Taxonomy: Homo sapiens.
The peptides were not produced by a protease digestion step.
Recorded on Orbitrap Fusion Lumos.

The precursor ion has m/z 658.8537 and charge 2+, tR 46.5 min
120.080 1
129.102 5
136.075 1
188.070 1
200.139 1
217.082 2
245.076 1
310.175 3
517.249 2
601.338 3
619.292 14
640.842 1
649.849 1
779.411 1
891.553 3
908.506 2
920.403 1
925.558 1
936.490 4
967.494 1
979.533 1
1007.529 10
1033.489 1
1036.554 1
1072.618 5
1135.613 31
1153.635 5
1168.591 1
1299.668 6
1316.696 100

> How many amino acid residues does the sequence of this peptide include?
10 residues in total.

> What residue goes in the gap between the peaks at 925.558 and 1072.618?
The interval measures 147.060 and matches phenylalanine (F), residue mass 147.068.

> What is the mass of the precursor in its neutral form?
Mass (neutral) 1315.693 Da, computed as (m/z − 1.00728) × 2.

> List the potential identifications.
1. DEFKRLFAKY (prob. 99%)

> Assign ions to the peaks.
precursor at 1316.696, b9 at 1135.613, b8 at 1007.529, y8 at 1072.618, b7 at 936.490, y9^2 at 601.338, y2 at 310.175, a2 at 217.082, imm. Y at 136.075, b2 at 245.076, a8 at 979.533, y7 at 925.558, precursor-H2O^2 at 649.849, imm. F at 120.080